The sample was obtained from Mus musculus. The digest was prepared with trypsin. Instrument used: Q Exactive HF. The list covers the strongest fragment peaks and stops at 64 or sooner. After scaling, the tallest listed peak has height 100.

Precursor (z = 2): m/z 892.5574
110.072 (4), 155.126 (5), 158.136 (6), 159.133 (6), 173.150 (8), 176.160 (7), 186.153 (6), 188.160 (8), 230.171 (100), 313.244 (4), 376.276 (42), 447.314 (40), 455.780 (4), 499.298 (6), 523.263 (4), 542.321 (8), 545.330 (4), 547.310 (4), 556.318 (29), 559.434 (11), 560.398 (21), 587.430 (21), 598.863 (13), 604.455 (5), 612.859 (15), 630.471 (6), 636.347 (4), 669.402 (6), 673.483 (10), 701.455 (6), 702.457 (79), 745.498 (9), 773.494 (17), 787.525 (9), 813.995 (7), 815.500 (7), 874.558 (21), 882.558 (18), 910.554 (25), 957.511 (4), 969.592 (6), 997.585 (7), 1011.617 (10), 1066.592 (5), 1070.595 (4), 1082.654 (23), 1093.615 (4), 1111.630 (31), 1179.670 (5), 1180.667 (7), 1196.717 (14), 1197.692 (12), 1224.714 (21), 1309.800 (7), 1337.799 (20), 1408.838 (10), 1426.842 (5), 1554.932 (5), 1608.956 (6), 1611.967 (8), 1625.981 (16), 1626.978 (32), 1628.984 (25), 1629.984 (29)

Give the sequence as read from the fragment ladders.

Precursor at m/z 892.5574 and 2+, hence neutral mass 1783.100 Da.

y ladder (C-terminus first), start = water + proton (19.018):
y1 376.276: +357.258 = K(+229.16)
y2 447.314: +71.038 = A
y3 560.398: +113.084 = L/I
y4 673.483: +113.085 = L/I
y5 787.525: +114.042 = N
y6 874.558: +87.033 = S
y7 1011.617: +137.059 = H
y8 1082.654: +71.037 = A
y9 1197.692: +115.038 = D
What remains between the final y ion and the whole peptide (MH+)? 586.42 = K(+229.16) with the terminal +229.16

b ions read from the N-terminal end; the starting point is a proton (1.007):
b1 587.430: +586.423 = K(+229.16) with the terminal +229.16
b2 702.457: +115.027 = D
b3 773.494: +71.037 = A
b4 910.554: +137.060 = H
b5 997.585: +87.031 = S
b6 1111.630: +114.045 = N
b7 1224.714: +113.084 = L/I
b8 1337.799: +113.085 = L/I
b9 1408.838: +71.039 = A
Difference between MH+ less water and the last b ion: 357.26 = K(+229.16)

matched_peptide = [TMT6plex]-K[TMT6plex]DAHSNLLAK[TMT6plex]; calculated_mass = 1783.092 Da. The ladders do not distinguish L from I.

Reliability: secure
Fragment annotation:
110.07,H immonium
230.17,whole tag
376.28,y1
447.31,y2
499.30,b5 2+
547.31,b6-H2O 2+
556.32,b6 2+
559.43,a1
560.40,y3
587.43,b1
612.86,b7 2+
669.40,b8 2+
673.48,y4
702.46,b2
745.50,a3
773.49,b3
787.53,y5
874.56,y6
882.56,a4
910.55,b4
969.59,a5
997.59,b5
1011.62,y7
1082.65,y8
1093.62,b6-H2O
1111.63,b6
1179.67,y9-H2O
1196.72,a7
1197.69,y9
1224.71,b7
1309.80,a8
1337.80,b8
1408.84,b9